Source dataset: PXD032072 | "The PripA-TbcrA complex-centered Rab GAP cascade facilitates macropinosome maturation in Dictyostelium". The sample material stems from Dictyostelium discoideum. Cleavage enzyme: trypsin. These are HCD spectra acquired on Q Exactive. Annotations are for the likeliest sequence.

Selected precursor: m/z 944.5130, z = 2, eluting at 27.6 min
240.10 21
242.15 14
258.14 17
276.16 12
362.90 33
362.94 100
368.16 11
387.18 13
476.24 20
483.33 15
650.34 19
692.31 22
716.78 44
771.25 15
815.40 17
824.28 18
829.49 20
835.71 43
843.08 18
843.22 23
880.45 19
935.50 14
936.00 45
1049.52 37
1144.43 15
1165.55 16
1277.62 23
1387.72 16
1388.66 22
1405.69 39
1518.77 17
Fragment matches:
  242.15 int(LQ)
  258.14 y2-18
  276.16 y2
  387.18 y3-18
  476.24 y4
  483.33 b4
  692.31 y6
  815.40 y14-17^2
  880.45 y15^2
  935.50 precursor-18^2
  936.00 precursor-17^2
  1049.52 y9
  1277.62 y11
  1388.66 y12-17
  1405.69 y12
  1518.77 y13
Proposed sequence: KLQLQLDQTKTDAEEK
Estimated confidence: confident, 99%
Formula: C80H138N22O30; Monoisotopic mass: 1886.9949 Da; Bond coverage: 8 of 15; Species: Dictyostelium discoideum; Order not fixed by the main ion series: L2-Q3, L6-D7, Q8-K10, T11-D12, A13-E14, E15-K16